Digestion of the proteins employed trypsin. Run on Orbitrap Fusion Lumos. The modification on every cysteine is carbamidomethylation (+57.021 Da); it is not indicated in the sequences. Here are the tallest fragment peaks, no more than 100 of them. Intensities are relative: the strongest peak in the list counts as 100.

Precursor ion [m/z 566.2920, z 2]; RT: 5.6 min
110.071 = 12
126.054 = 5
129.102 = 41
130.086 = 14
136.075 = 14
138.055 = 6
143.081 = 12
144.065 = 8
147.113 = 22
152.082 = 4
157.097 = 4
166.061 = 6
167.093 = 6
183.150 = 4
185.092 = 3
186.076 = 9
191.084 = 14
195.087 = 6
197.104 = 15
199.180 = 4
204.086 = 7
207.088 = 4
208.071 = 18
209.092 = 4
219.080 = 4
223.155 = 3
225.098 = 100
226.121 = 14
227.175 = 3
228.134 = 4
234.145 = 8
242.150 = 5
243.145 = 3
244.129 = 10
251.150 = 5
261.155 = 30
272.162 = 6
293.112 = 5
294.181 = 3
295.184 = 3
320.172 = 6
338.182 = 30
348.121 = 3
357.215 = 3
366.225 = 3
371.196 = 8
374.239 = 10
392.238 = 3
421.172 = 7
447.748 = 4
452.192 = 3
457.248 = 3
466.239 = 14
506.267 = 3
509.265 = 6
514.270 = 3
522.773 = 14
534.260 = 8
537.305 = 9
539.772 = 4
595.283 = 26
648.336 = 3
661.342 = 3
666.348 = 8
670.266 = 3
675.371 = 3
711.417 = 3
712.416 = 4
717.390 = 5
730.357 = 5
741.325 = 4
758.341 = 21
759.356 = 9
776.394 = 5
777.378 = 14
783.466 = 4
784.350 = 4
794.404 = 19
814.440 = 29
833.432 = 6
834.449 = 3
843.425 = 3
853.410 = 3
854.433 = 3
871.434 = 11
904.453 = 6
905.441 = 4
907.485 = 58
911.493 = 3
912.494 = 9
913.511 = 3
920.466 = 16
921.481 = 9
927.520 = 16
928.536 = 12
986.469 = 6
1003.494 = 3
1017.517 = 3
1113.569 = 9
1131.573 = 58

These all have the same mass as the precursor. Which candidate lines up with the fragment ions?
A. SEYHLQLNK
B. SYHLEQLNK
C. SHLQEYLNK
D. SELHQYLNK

SHLQEYLNK, option C.

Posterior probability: 99%
Identified fragments: 110.071 [immonium H] | 129.102 [y1-H2O] | 130.086 [y1-NH3] | 136.075 [immonium Y] | 147.113 [y1] | 197.104 [a2] | 207.088 [b2-H2O] | 223.155 [internal-HL-CO] | 225.098 [b2] | 228.134 [internal-LN] | 242.150 [internal-LQ] | 243.145 [y2-H2O] | 244.129 [y2-NH3] | 251.150 [internal-HL] | 261.155 [y2] | 293.112 [internal-EY] | 320.172 [b3-H2O] | 338.182 [b3] | 357.215 [y3-NH3] | 374.239 [y3] | 421.172 [internal-QEY] | 466.239 [b4] | 514.270 [y8-NH3^2+] | 522.773 [y8^2+] | 537.305 [y4] | 595.283 [b5] | 648.336 [y5-H2O] | 666.348 [y5] | 741.325 [b6-NH3] | 758.341 [b6] | 776.394 [y6-H2O] | 777.378 [y6-NH3] | 794.404 [y6] | 853.410 [b7-H2O] | 871.434 [b7] | 907.485 [y7] | 1131.573 [prec]